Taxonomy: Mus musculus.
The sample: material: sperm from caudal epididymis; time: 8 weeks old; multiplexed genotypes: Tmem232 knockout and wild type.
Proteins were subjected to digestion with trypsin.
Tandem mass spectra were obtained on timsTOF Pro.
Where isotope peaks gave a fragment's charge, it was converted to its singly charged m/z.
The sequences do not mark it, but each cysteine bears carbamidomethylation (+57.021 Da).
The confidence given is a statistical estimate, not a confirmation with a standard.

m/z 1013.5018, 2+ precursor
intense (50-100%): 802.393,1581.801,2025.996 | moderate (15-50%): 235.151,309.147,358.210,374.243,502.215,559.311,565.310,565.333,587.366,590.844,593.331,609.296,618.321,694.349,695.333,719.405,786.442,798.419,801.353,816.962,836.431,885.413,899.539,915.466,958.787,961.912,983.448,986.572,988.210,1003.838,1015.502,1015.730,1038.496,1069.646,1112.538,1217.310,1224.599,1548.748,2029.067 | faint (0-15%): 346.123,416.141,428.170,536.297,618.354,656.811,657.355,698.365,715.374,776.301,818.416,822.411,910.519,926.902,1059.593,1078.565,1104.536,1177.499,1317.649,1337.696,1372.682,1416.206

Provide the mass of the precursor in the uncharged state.
Subtract 1.00728 from the m/z and multiply the result by 2: 2024.989 Da.

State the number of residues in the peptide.
Peptide length = 17 residues.

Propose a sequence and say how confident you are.
EDLSPFIIQM[Oxidation]AAEYVQR (prob. 99%)

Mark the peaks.
358.21 internal-PFI, 374.24 internal-FII, 565.31 y4, 694.35 y5, 802.39 b7, 818.42 y7-H2O, 836.43 y7, 915.47 b8, 983.45 y8, 1224.60 y10, 1337.70 y11, 1581.80 y13, 2026.00 parent

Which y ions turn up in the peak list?
y4, y5, y7, y8, y10, y11 and y13.